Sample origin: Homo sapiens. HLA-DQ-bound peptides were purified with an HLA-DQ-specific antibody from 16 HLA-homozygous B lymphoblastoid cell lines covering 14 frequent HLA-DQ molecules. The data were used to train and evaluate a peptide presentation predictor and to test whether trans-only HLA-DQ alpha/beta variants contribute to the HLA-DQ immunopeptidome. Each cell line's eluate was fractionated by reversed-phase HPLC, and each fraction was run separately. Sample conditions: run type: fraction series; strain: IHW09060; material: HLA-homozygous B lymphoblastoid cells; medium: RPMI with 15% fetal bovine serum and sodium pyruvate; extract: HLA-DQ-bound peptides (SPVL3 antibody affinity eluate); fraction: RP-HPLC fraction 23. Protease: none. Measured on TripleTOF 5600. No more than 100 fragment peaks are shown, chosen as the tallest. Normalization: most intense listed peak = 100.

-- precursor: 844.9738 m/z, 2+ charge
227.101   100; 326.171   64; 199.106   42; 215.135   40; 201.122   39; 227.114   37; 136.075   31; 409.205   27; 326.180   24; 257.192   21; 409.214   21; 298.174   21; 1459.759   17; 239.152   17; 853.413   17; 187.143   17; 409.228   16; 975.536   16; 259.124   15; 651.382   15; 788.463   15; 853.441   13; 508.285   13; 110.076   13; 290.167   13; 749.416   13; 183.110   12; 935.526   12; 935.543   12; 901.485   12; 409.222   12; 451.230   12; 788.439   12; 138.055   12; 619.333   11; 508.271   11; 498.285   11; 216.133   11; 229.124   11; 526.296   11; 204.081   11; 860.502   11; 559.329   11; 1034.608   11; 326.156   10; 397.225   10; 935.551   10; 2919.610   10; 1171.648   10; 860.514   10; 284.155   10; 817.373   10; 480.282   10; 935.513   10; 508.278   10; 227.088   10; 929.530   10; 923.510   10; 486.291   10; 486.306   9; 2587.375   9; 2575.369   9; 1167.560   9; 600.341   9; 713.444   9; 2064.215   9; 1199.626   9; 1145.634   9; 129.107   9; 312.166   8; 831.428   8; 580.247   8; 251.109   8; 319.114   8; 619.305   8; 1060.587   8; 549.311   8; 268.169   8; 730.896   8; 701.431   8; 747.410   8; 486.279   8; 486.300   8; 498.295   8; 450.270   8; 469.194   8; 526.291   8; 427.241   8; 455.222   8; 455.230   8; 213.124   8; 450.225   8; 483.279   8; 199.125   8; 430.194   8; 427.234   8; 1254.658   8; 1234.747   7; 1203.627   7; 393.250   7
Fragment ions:
290.167: y3 +TLG
486.291: y5 +PV
701.431: y7 +KS
788.463: y8 +S
935.526: y9 +F
1034.608: y10 +V
1234.747: y12 +VT
730.896: y14^2 +PE
229.124: b2 +EV
326.171: b3 +P
455.222: b4 +E
901.485: b8
1203.627: b11 +SKS
559.329: y11-H2O^2
201.122: a2
298.174: a3
Candidates:
#1 EVPEVTVFSKSPVTLG (0.99)
PTMs: none; Error: +17.6 ppm; Intensity explained: 19%; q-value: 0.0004